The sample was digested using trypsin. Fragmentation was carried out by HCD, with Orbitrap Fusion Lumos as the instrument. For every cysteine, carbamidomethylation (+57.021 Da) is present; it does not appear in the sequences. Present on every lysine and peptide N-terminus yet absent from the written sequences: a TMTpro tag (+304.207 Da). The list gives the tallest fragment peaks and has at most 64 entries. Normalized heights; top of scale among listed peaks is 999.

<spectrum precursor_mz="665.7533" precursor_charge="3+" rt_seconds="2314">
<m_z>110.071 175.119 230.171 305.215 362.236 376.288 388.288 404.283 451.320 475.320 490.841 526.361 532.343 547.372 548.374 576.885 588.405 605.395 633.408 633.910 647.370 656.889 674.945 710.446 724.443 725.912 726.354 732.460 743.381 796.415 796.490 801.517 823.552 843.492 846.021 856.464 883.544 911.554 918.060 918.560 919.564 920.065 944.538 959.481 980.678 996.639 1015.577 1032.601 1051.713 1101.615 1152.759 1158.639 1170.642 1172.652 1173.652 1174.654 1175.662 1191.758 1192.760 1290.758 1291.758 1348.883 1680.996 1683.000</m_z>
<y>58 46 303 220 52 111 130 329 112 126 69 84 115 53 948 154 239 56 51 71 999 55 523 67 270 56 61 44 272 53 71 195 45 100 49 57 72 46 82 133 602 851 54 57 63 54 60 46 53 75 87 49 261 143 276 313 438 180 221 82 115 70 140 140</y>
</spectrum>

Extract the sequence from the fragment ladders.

The 3+ precursor at m/z 665.7533 corresponds to a neutral mass of 1994.238 Da.

The y series is read from the C-terminus and starts from water plus a proton (19.018):
y1 451.320: +432.302 = K(+304.21)
y2 548.374: +97.054 = P
y3 980.678: +432.304 = K(+304.21)
y4 1051.713: +71.035 = A
y5 1152.759: +101.046 = T
y7 1348.883: +196.124 = a gap that may be P + V (this step gives no order)
Subtracting the last y ion from MH+: 646.36 = an open gap

b series read N-terminus first; origin at a proton (1.007):
b1 404.283: +403.276 = V with the terminal +304.21
b2 532.343: +128.060 = Q
b3 647.370: +115.027 = D
b5 843.492: +196.122 = a gap that may be P + V (this step gives no order)
b6 944.538: +101.046 = T
b7 1015.577: +71.039 = A
Taking water and the last b ion from MH+ leaves 961.66 = an open gap

Combined: VQD[gap 196.122]TAKPK. These steps give only the mass of each gap.

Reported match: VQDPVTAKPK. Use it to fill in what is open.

196.122 = PV (calculated 196.121)
Peptide mass: 1994.235 Da (calculated).

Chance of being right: 99%
Peak identities:
  305.215 whole tag
  376.288 a1
  404.283 b1
  451.320 y1
  490.841 y3^2+
  526.361 y4^2+
  532.343 b2
  548.374 y2
  576.885 y5^2+
  605.395 internal TAK
  647.370 b3
  674.945 y7^2+
  724.443 b8^2+
  732.460 y8^2+
  796.490 y9^2+
  801.517 internal PVTAK
  843.492 b5
  944.538 b6
  980.678 y3
  1015.577 b7
  1051.713 y4
  1152.759 y5
  1348.883 y7